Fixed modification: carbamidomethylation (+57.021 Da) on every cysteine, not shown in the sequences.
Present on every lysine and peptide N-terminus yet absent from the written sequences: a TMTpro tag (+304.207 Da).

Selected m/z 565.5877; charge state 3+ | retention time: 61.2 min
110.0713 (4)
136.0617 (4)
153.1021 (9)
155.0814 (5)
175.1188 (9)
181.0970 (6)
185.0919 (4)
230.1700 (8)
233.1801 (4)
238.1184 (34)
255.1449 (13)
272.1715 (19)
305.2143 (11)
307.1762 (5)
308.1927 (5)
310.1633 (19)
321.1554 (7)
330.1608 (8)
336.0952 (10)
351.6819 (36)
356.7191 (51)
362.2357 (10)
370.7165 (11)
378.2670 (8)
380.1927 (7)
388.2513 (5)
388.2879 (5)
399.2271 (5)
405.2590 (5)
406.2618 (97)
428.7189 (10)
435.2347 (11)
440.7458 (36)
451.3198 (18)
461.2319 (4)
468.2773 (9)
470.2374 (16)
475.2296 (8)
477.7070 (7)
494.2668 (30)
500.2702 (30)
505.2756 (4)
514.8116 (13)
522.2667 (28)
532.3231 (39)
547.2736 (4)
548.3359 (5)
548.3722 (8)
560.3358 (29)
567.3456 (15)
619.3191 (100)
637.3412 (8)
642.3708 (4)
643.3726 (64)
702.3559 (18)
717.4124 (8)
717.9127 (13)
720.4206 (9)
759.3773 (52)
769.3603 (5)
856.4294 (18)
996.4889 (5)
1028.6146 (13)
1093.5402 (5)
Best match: TPGT(+79.97)PGT(+79.97)PSYPR
Match probability: 99%
Modifications: phosphorylation on T4 and phosphorylation on T7
Formula: C62[13C]7H110N16[15N]2O27P2
Calculated mass: 1693.7439 Da
Bond coverage: 8 of 11
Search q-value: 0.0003
From protein: Microtubule-associated protein 2 (Map2, P20357)
Position in protein: 1617-1628
Protein's organism: Mus musculus
Peak identities:
175.1188  y(1)
272.1715  y(2)
435.2347  y(3)
522.2667  y(4)
619.3191  y(5)
310.1633  y(5)^2+
477.7070  y(8)^2+
406.2618  b(1)
560.3358  b(3)
255.1449  y(2)-17
702.3559  y(6)-98
351.6819  y(6)-98^2+
759.3773  y(7)-98
380.1927  y(7)-98^2+
856.4294  y(8)-98
428.7189  y(8)-98^2+
643.3726  b(4)-98
378.2670  a(1)
155.0814  int. PG
185.0919  int. PS
336.0952  int. PGT(+79.97)
305.2143  cleaved tag

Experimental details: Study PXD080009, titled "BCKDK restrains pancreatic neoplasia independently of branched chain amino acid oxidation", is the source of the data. The sample comes from Mus musculus. The sample: material: pancreas tissue; extract: phosphopeptide enrichment (Fe-NTA). The proteins had been digested by trypsin. The instrument in this experiment was Orbitrap Fusion Lumos; ions were fragmented by HCD.